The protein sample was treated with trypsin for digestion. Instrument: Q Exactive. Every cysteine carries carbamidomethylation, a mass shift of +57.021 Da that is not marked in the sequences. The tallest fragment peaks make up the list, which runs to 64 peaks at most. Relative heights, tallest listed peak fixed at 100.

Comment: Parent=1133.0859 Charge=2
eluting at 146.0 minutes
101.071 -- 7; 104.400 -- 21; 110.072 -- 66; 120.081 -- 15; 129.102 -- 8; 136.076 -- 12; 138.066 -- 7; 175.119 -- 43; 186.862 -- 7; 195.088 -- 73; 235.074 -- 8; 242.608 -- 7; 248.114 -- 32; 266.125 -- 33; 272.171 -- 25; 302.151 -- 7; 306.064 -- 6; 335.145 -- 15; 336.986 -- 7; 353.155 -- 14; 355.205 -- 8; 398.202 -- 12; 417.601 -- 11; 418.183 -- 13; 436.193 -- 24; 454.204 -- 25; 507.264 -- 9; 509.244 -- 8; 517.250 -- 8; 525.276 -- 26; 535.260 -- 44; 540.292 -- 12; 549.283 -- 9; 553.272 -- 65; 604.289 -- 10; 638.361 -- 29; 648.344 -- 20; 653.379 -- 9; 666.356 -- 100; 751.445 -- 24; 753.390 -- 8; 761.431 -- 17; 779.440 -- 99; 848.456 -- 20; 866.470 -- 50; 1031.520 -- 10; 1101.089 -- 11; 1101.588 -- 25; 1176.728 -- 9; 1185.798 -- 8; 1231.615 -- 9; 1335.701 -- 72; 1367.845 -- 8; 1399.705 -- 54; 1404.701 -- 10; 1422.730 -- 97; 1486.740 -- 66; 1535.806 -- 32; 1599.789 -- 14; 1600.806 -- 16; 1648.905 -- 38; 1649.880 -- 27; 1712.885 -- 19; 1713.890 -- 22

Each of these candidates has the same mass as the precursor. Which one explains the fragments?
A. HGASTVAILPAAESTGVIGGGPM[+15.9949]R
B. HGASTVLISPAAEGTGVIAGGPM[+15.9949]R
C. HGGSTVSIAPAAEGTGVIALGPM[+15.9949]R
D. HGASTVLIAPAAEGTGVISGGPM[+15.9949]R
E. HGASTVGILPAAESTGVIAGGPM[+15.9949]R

B fits best.

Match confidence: 99%
Fragment matches: {"110.072": "imm H", "175.119": "y1", "195.088": "b2", "248.114": "b3-H2O", "266.125": "b3", "335.145": "b4-H2O", "353.155": "b4", "436.193": "b5-H2O", "454.204": "b5", "525.276": "a6", "535.260": "b6-H2O", "540.292": "y6-CH4SO", "553.272": "b6", "604.289": "y6", "638.361": "a7", "648.344": "b7-H2O", "666.356": "b7", "751.445": "a8", "761.431": "b8-H2O", "779.440": "b8", "848.456": "b9-H2O", "866.470": "b9", "1031.520": "y11", "1101.089": "p-CH4SO^2+", "1101.588": "p-CH4SO^2+ isotope", "1231.615": "y13", "1335.701": "y15-CH4SO", "1399.705": "y15", "1422.730": "y16-CH4SO", "1486.740": "y16", "1535.806": "y17-CH4SO", "1599.789": "y17", "1648.905": "y18-CH4SO", "1712.885": "y18", "1713.890": "y18 isotope"}